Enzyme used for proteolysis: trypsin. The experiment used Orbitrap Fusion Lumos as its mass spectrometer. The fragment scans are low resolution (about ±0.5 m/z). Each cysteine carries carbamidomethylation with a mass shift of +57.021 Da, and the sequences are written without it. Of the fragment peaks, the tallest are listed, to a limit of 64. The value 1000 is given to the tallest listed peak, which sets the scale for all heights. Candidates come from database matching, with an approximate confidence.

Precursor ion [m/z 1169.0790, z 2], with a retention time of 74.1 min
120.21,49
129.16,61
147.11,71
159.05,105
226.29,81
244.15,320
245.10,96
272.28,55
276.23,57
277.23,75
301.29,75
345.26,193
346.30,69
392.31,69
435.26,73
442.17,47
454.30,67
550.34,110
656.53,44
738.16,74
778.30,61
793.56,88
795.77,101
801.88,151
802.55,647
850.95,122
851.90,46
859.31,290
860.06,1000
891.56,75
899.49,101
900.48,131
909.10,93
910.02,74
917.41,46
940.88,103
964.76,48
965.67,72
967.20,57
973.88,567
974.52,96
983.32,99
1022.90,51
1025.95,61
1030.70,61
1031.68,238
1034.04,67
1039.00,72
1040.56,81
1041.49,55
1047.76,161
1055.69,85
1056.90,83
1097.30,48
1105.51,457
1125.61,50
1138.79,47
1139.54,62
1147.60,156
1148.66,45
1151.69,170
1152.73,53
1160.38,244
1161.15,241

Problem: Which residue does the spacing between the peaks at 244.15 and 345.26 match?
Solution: The residue matching the gap of 101.11 is threonine (T), residue mass 101.05.

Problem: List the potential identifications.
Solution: FEDLDDRYDLRPSAWITPK - very strong

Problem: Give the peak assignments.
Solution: 802.55 y7, 973.88 y16^2+, 244.15 y2, 1160.38 precursor-H2O^2+, 345.26 y3, 1151.69 y10-NH3, 1047.76 b17^2+, 801.88 y13^2+, 159.05 imm W, 899.49 y8, 1055.69 y9, 226.29 y2-H2O, 277.23 b2, 891.56 b7, 147.11 y1, 392.31 b3, 129.16 y1-H2O, 1152.73 y10-NH3 isotope

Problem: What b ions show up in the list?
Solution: b2, b3, b7 and b17.

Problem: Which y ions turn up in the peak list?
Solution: y1, y2, y3, y7, y8, y9, y13 and y16.

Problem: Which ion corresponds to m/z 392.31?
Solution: The peak at m/z 392.31 comes from b3, that is, the first 3 residues (FED), charge 1+.